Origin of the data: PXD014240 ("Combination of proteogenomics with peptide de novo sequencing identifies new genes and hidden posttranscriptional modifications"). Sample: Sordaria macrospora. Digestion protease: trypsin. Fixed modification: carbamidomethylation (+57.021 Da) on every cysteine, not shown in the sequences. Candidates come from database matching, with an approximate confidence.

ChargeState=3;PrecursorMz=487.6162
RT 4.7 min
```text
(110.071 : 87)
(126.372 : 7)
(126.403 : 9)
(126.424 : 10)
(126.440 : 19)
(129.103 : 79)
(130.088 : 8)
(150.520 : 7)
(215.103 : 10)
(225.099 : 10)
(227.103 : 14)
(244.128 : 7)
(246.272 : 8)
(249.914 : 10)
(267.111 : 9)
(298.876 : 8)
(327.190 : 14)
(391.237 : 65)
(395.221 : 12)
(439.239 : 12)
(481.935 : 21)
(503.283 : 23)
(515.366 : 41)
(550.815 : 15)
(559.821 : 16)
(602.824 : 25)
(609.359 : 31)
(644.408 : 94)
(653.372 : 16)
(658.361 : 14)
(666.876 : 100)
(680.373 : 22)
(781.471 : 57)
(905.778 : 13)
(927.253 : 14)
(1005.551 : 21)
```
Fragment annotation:
515.366 y4
644.408 y5
781.471 y6
391.237 y6++
1005.551 y8
503.283 y8++
559.821 y9++
609.359 y10++
666.876 y11++
244.128 b2
680.373 b6
129.103 y1-H2O
130.088 y1-NH3
550.815 y9-H2O++
658.361 y11-NH3++
227.103 b2-NH3
481.935 prec-NH3+++
215.103 int. DV
225.099 int. SH
267.111 int. HE
110.071 imm H
ID: KDVLSHHEVLRK (very strong, 99%)
Theoretical neutral mass: 1459.8259 Da
Cleavages seen: 7 of 11
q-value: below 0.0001
Organism: Sordaria macrospora
Measured neutral mass: 1459.827 Da